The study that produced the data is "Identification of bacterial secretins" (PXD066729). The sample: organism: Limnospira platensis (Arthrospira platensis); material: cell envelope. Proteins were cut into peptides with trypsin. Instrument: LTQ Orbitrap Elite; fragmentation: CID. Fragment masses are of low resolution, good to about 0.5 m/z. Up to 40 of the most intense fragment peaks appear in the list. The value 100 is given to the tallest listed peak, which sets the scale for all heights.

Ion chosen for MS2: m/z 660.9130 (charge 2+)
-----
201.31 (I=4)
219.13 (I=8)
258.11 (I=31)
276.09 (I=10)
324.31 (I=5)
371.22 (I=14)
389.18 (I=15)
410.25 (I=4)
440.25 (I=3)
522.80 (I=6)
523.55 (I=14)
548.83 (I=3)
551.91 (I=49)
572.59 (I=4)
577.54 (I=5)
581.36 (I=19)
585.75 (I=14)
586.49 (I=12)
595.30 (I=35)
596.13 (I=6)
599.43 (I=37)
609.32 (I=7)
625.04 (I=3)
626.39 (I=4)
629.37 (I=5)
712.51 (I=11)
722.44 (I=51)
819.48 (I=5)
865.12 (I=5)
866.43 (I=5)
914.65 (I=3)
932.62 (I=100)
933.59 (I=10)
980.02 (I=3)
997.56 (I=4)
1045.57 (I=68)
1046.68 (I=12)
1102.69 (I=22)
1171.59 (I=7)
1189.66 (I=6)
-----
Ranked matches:
1) IPLLGDLPILGSL (confidence 99%)
Molecular formula: C63H109N13O17
Theoretical neutral mass: 1319.8064 Da
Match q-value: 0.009
Neutral mass: 1319.811 Da
Specificity: one end was not made by the enzyme
Peak annotations: 219.13: y2; 258.11: y3-H2O; 276.09: y3; 324.31: b3; 371.22: y4-H2O; 389.18: y4; 581.36: y6-H2O or a6; 599.43: y6; 609.32: b6; 712.51: y7; 722.44: b7; 819.48: b8; 866.43: y9-H2O; 914.65: b9-H2O; 932.62: b9; 933.59: b9 13C; 997.56: y10; 1045.57: b10; 1046.68: b10 13C; 1102.69: b11; 1171.59: b12-H2O